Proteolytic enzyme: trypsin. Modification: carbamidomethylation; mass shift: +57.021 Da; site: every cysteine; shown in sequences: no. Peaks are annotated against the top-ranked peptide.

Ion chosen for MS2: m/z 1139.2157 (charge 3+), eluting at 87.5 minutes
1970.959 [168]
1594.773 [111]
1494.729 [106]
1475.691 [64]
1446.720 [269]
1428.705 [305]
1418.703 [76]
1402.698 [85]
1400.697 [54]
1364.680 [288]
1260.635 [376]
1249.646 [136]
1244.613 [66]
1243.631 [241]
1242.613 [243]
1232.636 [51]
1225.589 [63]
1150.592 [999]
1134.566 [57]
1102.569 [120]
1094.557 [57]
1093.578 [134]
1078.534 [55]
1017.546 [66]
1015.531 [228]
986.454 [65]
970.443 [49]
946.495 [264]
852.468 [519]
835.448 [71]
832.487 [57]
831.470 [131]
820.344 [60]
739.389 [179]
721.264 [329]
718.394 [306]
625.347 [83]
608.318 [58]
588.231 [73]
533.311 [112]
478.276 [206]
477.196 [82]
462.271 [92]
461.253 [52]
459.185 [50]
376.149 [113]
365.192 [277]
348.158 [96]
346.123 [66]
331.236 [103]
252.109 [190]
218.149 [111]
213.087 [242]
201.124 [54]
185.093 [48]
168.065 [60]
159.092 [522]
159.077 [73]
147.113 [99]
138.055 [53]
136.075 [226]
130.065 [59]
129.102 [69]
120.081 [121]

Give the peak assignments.
1150.59 (y11); 159.09 (imm. W); 852.47 (b7); 1260.64 (b11); 721.26 (int(PDYTED)); 718.39 (y7); 1428.71 (b12-18); 1364.68 (y13); 365.19 (b3); 1446.72 (b12); 946.50 (y9); 1242.61 (b11-18); 213.09 (int(PD)); 1015.53 (b8); 136.08 (imm. Y); 478.28 (b4); 252.11 (b2); 739.39 (b6); 1249.65 (y12); 1093.58 (y10); 831.47 (y8); 120.08 (imm. F); 1102.57 (b9); 376.15 (int(PDY)); 533.31 (y5); 1594.77 (y15); 218.15 (y2); 331.24 (y3); 147.11 (y1); 462.27 (y4); 625.35 (b5); 477.20 (int(PDYT)); 159.08 (int(GT)); 835.45 (b7-17); 129.10 (y1-18); 346.12 (int(TED)); 1475.69 (y14-18); 608.32 (b5-17); 201.12 (y2-17); 461.25 (b4-17); 1232.64 (y12-17); 185.09 (int(PD-28))

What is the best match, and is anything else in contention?
NHLIFNLYSGTWPDYTEDVGFDIGQAMLAK [0.99]